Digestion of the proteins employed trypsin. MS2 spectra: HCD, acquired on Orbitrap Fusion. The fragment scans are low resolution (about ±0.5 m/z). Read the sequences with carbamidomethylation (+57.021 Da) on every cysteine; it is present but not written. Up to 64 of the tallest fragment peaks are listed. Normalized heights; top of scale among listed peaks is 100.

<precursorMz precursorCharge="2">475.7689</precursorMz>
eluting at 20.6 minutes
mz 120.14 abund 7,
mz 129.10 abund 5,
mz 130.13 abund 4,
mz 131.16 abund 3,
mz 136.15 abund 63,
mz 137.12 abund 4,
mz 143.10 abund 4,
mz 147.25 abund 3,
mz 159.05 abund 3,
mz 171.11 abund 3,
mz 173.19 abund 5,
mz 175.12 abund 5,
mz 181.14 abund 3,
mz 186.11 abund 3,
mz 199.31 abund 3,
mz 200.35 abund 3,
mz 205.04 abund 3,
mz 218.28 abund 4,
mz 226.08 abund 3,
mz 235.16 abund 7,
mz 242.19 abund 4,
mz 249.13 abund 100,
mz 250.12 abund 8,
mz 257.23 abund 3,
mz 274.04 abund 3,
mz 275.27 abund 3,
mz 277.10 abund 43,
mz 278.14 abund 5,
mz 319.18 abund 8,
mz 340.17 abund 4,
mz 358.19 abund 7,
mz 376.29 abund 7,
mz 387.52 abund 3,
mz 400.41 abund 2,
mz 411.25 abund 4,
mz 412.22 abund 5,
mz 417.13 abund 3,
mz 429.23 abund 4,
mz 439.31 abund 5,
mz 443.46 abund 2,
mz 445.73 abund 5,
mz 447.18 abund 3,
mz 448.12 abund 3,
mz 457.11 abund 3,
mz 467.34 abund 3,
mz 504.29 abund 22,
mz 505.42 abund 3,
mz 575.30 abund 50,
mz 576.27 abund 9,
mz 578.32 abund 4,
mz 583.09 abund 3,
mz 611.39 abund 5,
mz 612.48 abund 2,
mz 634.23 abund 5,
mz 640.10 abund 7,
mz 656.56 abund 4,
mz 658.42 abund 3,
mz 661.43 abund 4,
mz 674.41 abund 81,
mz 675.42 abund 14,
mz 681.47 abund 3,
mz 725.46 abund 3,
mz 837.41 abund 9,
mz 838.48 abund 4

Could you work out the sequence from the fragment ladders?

The precursor at m/z 475.7689 with charge 2+ has a neutral mass of 949.523 Da.

For the y series, read from the C-terminus and start from water plus a proton (19.018):
y1 147.25: +128.23 = K/Q
y2 218.28: +71.03 = A
y3 319.18: +100.90 = T
y? 575.30: +256.12 = perhaps K/Q + K/Q
y? 674.41: +99.11 = V
y? 837.41: +163.00 = Y
The gap from the last y ion to the whole peptide (MH+) is 113.12, which corresponds to L/I

b series (read from the N-terminus; start 1.007, a proton):
b2 277.10: +276.09 = possibly E + F, or E + M(+15.99), or L/I + Y (order not shown)
b3 376.29: +99.19 = V

The steps fix LYV<256.12>TA(K/Q), where a mass stands for residues that they leave open. Read L as L or I.

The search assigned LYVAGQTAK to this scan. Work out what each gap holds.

256.12: AGQ, 256.117 by calculation
Whole peptide: calculated 949.523 Da, measured 949.523.

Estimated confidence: 0.99
Matched peaks:
m/z 129.10: y1-H2O
m/z 136.15: Imm-Y
m/z 147.25: y1
m/z 218.28: y2
m/z 249.13: a2
m/z 277.10: b2
m/z 319.18: y3
m/z 358.19: b3-H2O
m/z 376.29: b3
m/z 504.29: y5 or b5
m/z 575.30: y6
m/z 576.27: y6 M+1
m/z 674.41: y7
m/z 675.42: y7 M+1
m/z 837.41: y8
m/z 838.48: y8 M+1